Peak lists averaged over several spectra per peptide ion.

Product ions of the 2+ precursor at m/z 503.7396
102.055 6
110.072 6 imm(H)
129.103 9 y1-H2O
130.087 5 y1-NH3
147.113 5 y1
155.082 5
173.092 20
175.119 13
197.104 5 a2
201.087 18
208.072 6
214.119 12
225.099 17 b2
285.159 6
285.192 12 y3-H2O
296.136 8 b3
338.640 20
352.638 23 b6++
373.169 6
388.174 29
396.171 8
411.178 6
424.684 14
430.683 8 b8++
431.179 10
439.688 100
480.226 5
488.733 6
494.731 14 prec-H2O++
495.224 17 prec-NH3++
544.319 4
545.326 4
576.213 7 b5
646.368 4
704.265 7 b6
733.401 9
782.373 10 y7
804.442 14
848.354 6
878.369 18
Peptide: SHAIEQVGK with a potassium ion in place of a proton (+37.956 Da) (unlocalised) (99%)
Protein: Ketol-acid reductoisomerase (NADP(+)) (ilvC, P05793)
Protein positions: 467-475
Species: Escherichia coli

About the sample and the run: The material is from Escherichia coli. Precursor fragmentation: HCD.